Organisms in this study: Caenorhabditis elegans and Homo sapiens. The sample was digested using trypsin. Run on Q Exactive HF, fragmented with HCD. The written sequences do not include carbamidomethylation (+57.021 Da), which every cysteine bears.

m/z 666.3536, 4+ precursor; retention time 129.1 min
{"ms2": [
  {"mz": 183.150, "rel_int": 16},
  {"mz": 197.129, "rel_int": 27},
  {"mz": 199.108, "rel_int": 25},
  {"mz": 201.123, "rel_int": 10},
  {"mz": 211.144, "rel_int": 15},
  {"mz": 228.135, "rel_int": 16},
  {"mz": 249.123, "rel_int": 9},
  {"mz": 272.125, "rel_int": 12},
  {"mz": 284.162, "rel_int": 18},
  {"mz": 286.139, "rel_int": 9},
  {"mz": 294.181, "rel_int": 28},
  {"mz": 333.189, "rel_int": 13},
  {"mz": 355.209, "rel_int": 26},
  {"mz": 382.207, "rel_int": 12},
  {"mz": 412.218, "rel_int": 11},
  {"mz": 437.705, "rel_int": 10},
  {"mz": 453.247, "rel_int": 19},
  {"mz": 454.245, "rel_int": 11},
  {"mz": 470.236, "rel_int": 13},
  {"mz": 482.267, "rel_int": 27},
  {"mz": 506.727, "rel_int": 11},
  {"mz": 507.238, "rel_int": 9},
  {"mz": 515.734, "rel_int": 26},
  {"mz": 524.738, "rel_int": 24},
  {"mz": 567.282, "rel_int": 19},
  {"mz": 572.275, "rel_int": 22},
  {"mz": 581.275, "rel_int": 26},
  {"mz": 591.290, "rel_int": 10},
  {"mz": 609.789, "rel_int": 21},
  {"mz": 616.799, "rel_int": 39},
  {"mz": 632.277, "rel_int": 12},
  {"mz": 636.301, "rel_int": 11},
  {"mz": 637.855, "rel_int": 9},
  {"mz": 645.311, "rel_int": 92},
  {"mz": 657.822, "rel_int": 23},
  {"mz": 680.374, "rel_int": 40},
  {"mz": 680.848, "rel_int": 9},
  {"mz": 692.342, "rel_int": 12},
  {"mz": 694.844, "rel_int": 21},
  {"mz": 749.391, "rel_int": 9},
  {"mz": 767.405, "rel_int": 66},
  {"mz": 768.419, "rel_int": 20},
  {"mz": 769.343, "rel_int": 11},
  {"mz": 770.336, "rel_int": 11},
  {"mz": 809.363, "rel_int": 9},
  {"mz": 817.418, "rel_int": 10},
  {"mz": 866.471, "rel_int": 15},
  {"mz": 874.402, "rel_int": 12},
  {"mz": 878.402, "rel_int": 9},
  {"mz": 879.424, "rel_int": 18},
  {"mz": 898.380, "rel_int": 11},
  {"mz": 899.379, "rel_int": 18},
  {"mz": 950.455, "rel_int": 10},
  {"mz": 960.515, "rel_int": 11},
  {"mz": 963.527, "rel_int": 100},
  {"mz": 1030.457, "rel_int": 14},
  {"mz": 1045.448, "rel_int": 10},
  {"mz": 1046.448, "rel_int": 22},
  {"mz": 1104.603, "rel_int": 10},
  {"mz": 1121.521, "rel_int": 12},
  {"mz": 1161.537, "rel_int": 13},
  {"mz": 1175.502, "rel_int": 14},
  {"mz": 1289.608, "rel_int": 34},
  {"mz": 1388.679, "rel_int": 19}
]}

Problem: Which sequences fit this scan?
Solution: IDEHHLESSLAGVPTLPVSPLDHAK
Match confidence: 0.99
Also possible: nothing close

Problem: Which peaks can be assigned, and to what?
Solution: 355.209: y3, 470.236: y4, 680.374: y6, 767.405: y7, 866.471: y8, 963.527: y9, 482.267: y9++, 637.855: y12++, 632.277: b5, 249.123: b6+++, 874.402: b7, 437.705: b7++, 524.738: b9++, 1161.537: b10, 581.275: b10++, 616.799: b11++, 1289.608: b12, 645.311: b12++, 1388.679: b13, 694.844: b13++, 749.391: y7-H2O, 1030.457: b9-H2O, 515.734: b9-H2O++, 572.275: b10-H2O++, 636.301: b12-H2O++, 201.123: a2, 183.150: internal-LP-CO, 197.129: internal-VP, 199.108: internal-PT, 211.144: internal-LP, 228.135: internal-AGV, 284.162: internal-PVS